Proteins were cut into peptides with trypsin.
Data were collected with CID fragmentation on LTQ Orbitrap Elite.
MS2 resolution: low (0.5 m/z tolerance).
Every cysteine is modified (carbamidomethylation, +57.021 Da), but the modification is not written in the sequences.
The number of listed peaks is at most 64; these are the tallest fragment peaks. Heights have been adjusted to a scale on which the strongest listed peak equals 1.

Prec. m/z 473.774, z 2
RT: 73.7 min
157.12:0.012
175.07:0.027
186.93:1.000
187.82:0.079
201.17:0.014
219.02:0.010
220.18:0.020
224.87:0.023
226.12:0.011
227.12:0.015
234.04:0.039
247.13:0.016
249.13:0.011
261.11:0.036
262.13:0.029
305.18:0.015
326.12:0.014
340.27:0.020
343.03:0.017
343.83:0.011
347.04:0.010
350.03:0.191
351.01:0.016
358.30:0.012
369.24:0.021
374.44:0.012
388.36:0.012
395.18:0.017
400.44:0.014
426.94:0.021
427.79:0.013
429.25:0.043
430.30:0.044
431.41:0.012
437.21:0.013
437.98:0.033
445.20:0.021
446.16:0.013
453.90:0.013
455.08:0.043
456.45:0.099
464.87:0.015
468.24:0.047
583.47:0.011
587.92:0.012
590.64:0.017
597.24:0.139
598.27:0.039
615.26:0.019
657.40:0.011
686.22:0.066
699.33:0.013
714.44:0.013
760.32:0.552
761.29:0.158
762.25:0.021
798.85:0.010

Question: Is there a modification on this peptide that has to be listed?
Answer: No, nothing to report.

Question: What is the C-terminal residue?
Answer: A = alanine.

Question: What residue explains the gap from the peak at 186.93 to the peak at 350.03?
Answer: A gap of 163.10 fits tyrosine (Y), residue mass 163.06.

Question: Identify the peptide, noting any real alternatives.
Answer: RLVVEYPA
P(correct): 99%

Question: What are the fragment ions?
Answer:
y2: 186.93
y3: 350.03
y3+i: 351.01
b3: 369.24
b4: 468.24
b5: 597.24
b5+i: 598.27
b6: 760.32
b6+i: 761.29

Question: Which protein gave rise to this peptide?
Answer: tRNA pseudouridine synthase B (truB, P60342), residues 307 to 314.

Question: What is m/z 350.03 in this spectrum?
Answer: m/z 350.03 corresponds to y3, i.e. the last 3 residues (YPA), charge 1+.

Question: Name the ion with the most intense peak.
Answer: At m/z 186.93: y2, corresponding to the last 2 residues (PA), charge 1+.

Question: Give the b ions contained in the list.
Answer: b3, b4, b5 and b6.